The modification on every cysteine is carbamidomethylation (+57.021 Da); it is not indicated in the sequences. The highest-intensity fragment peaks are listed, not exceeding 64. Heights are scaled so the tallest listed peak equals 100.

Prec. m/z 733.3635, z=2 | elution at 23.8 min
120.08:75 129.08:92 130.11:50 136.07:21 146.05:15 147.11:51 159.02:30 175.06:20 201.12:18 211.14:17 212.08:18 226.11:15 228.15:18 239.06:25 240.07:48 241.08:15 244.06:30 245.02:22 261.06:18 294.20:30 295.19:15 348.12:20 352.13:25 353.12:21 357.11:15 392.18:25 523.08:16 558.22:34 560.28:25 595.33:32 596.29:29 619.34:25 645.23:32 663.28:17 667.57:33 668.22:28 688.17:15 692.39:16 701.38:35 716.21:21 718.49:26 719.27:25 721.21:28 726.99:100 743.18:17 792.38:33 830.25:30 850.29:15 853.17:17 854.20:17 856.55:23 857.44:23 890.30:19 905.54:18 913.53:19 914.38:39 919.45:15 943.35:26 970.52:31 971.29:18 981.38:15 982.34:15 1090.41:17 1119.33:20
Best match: MPM(ox)FLNASPISNK
Conf.: moderate, 80%
Other candidates: M(ox)PMFLNASPISNK (very weak, 20%)
From protein: Protein male-specific lethal-3 (msl-3, P50536)
Residues: 448-460
Taxon: Drosophila melanogaster
Precursor neutral mass: 1464.712 Da
Fragment annotation under the best match:
y1-H2O: 129.08
imm. F: 120.08
y1: 147.11
y5: 558.22
y12 2+: 667.57
y6: 645.23
y2-NH3: 244.06
y8: 830.25
y9: 943.35
y11 2+: 619.34
y7: 716.21
y3 or a3: 348.12
b8-H2O: 890.30
a2: 201.12
y2: 261.06
y10: 1090.41
b4: 523.08

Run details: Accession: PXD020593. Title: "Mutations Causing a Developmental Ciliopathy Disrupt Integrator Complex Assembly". The study's record names Drosophila melanogaster and Homo sapiens. Conditions of this sample: strain: S2. Protein cleavage by trypsin. Spectra were acquired on Orbitrap Fusion. Fragment m/z values are accurate only to about 0.5.